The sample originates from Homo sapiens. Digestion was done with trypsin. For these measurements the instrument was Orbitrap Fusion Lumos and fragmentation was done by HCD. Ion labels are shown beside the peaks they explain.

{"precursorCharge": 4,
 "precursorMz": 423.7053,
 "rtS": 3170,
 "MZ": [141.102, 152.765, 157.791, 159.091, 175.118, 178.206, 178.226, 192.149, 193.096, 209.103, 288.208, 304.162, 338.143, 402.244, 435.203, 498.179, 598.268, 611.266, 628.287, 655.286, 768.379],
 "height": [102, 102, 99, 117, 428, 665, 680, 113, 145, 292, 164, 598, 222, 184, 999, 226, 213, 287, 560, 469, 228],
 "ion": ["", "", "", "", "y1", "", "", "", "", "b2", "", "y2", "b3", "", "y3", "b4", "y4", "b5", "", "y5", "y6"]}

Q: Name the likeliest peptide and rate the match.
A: HAEC(cam)LK(gg)ALGYMER
Confidence: confident

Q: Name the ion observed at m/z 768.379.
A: The ion y6 gives the peak at m/z 768.379; it corresponds to the last 6 residues (LGYMER), charge 1+.

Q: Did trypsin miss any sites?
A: No site was missed.

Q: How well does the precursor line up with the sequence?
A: m/z calculated: 423.7053. Resulting error: +0.1 ppm.

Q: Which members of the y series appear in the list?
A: y1, y2, y3, y4, y5 and y6.